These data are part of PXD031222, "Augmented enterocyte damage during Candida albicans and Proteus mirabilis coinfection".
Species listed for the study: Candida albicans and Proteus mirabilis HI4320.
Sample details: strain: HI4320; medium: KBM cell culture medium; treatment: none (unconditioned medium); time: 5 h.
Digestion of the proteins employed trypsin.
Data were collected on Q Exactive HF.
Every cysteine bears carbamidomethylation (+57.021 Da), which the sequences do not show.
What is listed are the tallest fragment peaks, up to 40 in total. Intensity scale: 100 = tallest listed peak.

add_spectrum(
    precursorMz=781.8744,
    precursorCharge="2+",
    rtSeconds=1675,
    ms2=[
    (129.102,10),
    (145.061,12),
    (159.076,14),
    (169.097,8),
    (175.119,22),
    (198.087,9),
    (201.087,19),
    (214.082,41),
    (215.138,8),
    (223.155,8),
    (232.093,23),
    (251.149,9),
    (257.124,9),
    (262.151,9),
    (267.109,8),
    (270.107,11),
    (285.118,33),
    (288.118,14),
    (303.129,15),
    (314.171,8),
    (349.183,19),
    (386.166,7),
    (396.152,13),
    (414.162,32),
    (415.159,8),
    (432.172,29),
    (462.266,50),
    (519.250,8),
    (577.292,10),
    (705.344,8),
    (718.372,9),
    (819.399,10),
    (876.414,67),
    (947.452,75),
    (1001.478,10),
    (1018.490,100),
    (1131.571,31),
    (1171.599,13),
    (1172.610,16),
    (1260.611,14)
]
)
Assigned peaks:
175.119 y1
262.151 y2
349.183 y3
462.266 y4
577.292 y5
705.344 y6
819.399 y7
876.414 y8
947.452 y9
1018.490 y10
1131.571 y11
1260.611 y12
145.061 b2
232.093 b3
303.129 b4
432.172 b5
214.082 b3-H2O
285.118 b4-H2O
414.162 b5-H2O
159.076 internal SA
201.087 internal AE
270.107 internal SAE-H2O
288.118 internal SAE
314.171 internal AEI
415.159 internal GNQD
Proposed sequence: SGSAEIAAGNQDLSSR (99%)
Modified residues: none | Elemental formula: C61H103N21O27 | Theoretical neutral mass: 1561.7332 Da | Precursor error: +0.7 ppm | Intensity explained: 82% | Protein match: Methyl-accepting chemotaxis protein (PMI2380, B4EW68) | Organism: Proteus mirabilis | Order taken from the database: S1-G2